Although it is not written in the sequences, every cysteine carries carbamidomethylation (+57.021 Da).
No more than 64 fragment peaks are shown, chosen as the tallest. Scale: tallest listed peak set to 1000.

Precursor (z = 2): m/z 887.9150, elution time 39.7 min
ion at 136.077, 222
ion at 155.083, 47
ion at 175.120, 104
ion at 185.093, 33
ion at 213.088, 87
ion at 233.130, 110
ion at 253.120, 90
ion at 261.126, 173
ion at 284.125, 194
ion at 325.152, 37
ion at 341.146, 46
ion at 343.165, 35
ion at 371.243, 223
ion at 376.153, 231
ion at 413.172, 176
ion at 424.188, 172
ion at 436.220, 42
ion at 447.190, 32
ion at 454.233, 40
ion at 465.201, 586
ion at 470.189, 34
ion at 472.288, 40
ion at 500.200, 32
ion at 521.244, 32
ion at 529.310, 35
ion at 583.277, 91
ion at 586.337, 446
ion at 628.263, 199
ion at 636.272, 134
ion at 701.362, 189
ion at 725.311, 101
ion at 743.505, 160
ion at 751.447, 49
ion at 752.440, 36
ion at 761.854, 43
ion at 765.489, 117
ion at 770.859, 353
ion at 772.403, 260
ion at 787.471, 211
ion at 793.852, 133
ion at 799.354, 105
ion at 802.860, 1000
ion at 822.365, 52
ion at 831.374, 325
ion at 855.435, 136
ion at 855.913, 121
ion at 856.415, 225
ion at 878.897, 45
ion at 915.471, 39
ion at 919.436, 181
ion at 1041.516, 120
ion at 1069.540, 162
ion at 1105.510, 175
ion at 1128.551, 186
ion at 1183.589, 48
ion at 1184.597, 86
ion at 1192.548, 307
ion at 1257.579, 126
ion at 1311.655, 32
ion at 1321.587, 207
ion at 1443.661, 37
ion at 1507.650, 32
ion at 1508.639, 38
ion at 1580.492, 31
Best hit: LGPGEESWM[Oxidation]ADGGTPVR
Est. probability: 99%
Modified residues: oxidation on M9
Calculated monoisotopic mass: 1773.7992 Da
Mass error: +9.1 ppm
Bonds covered: 14 of 16
Protein match: KRAB domain-containing protein 4 (KRBOX4, Q5JUW0)
Protein positions: 60-76
Precursor neutral mass: 1773.815 Da
Matched peaks:
- y15++, 802.86
- y6, 586.34
- y15-CH4SO++, 770.86
- y16++, 831.37
- y11, 1192.55
- y8, 772.40
- p-CH4SO++ iso1, 856.42
- y3, 371.24
- y12, 1321.59
- internal-PGE, 284.13
- y7, 701.36
- y11-CH4SO, 1128.55
- y9, 919.44
- internal-PGEE, 413.17
- y10, 1105.51
- y9-CH4SO, 855.44
- y15-H2O++, 793.85
- p-CH4SO++, 855.91
- y10-CH4SO, 1041.52
- y1, 175.12
- b6, 583.28
- y16-H2O++, 822.37
- internal-GP, 155.08
- internal-GPGE, 341.15
- p-H2O++, 878.90
- b5-H2O, 436.22
- b5, 454.23
- y4, 472.29
- y14-CH4SO, 1443.66
- y5, 529.31
- y14, 1507.65
- internal-PGEES, 500.20

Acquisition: Origin (species): Homo sapiens. Digestion of the proteins employed trypsin. Fragmentation by HCD.